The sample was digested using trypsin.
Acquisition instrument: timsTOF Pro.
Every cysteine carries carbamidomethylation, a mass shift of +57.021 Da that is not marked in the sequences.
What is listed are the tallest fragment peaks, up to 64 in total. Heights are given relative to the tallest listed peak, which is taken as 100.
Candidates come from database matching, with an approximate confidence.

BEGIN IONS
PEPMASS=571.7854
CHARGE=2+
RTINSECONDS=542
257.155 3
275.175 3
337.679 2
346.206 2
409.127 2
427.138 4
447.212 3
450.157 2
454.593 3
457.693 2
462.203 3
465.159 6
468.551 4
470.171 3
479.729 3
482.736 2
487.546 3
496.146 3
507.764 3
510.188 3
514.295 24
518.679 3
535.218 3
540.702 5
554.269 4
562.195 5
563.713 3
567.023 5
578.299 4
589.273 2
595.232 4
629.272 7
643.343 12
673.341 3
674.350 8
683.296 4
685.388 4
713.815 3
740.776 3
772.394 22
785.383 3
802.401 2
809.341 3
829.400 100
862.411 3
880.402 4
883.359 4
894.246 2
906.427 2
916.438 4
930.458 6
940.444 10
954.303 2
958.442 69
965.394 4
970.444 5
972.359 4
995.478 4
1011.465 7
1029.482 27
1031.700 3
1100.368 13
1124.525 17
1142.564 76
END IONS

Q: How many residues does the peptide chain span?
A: 11 residues.

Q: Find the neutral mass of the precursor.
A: With 1.00728 as the proton mass, (m/z − 1.00728) × 2 = 1141.556 Da.

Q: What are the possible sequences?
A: LAEGEEPAAQK [99%]

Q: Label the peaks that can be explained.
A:
| m/z | ion |
|---|---|
| 829.400 | y8 |
| 1142.564 | precursor |
| 958.442 | y9 |
| 1029.482 | y10 |
| 514.295 | y5 |
| 772.394 | y7 |
| 643.343 | y6 |
| 940.444 | y9-H2O |
| 629.272 | b6 |
| 1011.465 | y10-H2O |
| 275.175 | y2 |
| 479.729 | y9 2+ |
| 346.206 | y3 |

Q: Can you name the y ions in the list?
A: y2, y3, y5, y6, y7, y8, y9 and y10.

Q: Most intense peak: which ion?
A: Peak at m/z 829.400, assigned y8: the last 8 residues (GEEPAAQK), charge 1+.